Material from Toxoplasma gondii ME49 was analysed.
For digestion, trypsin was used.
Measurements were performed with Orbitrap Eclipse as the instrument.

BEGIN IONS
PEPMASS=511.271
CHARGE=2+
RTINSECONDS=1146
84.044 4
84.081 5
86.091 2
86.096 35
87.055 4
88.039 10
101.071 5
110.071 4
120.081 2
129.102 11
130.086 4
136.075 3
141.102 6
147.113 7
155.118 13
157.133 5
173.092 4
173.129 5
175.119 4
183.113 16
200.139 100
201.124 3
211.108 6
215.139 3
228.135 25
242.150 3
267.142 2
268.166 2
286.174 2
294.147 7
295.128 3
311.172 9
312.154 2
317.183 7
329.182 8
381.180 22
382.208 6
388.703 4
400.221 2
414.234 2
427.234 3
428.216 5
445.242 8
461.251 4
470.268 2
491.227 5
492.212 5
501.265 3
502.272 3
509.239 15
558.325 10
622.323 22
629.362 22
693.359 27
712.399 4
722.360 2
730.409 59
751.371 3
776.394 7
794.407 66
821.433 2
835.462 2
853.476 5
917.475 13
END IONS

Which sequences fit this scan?
NLTAIQSM(ox)K (0.99)

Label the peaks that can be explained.
y1+ 147.11
y2+ 294.15
y3+ 381.18
y4+ 509.24
y5+ 622.32
y6+ 693.36
y7+ 794.41
b2+ 228.14
b3+ 329.18
b4+ 400.22
y1-H2O+ 129.10
y1-NH3+ 130.09
y3-CH4SO+ 317.18
y4-H2O+ 491.23
y4-NH3+ 492.21
y5-CH4SO+ 558.33
y6-CH4SO+ 629.36
y7-CH4SO+ 730.41
y7-H2O+ 776.39
y7-H2O++ 388.70
y8-H2O++ 445.24
b2-NH3+ 211.11
b3-H2O+ 311.17
b3-NH3+ 312.15
b4-H2O+ 382.21
a1+ 87.06
a2+ 200.14
internal TA 173.09
internal LT 215.14
internal IQ 242.15
internal LTA-H2O 268.17
internal LTA 286.17
internal TAIQ 414.23
imm Q-NH3 84.04
imm K-NH3 84.08
imm L/I 86.10
imm Q 101.07

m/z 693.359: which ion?
For m/z 693.359, the assignment is y6+: the last 6 residues (AIQSMK), charge 1+.

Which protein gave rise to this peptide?
Aromatic and large neutral amino acid transporter 5-3 (ApiAT5-3, A0A7J6K338), residues 310 to 318.

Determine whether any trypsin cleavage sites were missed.
The peptide contains none.

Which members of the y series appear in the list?
y1, y2, y3, y4, y5, y6 and y7.